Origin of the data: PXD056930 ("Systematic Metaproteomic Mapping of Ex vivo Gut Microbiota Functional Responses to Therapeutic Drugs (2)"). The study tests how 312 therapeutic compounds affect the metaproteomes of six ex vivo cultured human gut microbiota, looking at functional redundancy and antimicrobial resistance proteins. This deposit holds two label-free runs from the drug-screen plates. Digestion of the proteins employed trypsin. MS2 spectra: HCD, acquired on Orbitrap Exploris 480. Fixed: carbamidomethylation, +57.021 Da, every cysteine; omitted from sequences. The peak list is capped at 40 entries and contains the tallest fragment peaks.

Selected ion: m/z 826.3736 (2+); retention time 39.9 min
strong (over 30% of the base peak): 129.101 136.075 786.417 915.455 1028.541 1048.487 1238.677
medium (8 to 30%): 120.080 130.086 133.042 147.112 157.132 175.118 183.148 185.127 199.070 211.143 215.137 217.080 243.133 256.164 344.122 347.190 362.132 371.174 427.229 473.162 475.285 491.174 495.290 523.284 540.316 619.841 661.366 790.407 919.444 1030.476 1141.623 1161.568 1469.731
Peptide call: (-17.03)-QYSELEEEWKAEK
Probability correct: 99%
Precursor mass error: -5.3 ppm
Matched intensity: 38%
Backbone bonds with an ion: 9 of 12
Order not shown by the fragments: Q1-S3, A11-E12
Fragment assignments: 129.101 is y1-H2O, 130.086 is y1-NH3, 136.075 is immonium Y, 147.112 is y1, 344.122 is b3-H2O, 347.190 is y3, 362.132 is b3, 473.162 is b4-H2O, 475.285 is y4, 491.174 is b4, 661.366 is y5, 790.407 is y6, 919.444 is y7, 1030.476 is y8-H2O, 1048.487 is y8, 1161.568 is y9